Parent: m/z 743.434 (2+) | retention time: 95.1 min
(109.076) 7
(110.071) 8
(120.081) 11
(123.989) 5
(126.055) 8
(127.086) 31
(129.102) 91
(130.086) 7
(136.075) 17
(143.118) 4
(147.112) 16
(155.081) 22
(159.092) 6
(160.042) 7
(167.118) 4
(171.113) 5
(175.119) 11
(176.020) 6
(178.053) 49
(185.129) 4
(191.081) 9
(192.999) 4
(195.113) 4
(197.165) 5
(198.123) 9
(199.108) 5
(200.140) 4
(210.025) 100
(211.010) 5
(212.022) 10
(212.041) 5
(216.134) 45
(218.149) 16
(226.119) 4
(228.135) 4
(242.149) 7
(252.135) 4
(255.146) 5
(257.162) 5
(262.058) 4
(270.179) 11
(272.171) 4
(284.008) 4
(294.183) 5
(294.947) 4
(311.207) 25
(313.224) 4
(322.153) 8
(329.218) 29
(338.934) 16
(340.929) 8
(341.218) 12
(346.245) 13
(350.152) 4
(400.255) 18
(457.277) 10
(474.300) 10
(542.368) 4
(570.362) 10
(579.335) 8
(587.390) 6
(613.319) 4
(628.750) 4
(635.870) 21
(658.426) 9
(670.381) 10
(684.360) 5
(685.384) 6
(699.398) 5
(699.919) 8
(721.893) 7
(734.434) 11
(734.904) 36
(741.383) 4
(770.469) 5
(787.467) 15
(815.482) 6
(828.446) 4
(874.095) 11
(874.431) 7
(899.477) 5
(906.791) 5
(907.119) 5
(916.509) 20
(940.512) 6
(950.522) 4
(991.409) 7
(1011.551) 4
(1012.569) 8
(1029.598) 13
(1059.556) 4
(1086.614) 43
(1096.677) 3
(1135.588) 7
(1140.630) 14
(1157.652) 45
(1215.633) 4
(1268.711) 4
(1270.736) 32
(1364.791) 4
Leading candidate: SKLAGLEEALQKAK
Confidence in the match: 0.99
Runners-up: none
Chemical formula: C65H116N18O21
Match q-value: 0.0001
Residues whose order the peaks leave open: none
Ion assignments: 129.102 y1-18, 216.134 b2, 1157.652 y11, 1086.614 y10, 1270.736 y12, 329.218 b3, 311.207 b3-18, 635.870 y12^2, 916.509 y8, 400.255 b4, 218.149 y2, 147.112 y1, 787.467 y7, 1140.630 b11, 1029.598 y9, 346.245 y3, 734.434 precursor-18^2, 474.300 y4, 570.362 b6, 670.381 b13^2, 457.277 b5, 198.123 b2-18, 658.426 y6, 699.919 y13^2, 579.335 y11^2, 1012.569 b10, 130.086 y1-17, 242.149 LQ internal, 587.390 y5, 171.113 GL internal, 899.477 b9, 699.398 b7, 257.162 QK internal, 199.108 b2-17, 828.446 b8, 1268.711 b12, 313.224 KLA internal, 185.129 LA internal, 143.118 GL-28 internal, 200.140 y2-18, 542.368 a6

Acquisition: Species listed for the study: Homo sapiens and Mus musculus. The proteins underwent trypsin digestion. Acquisition instrument: Q Exactive.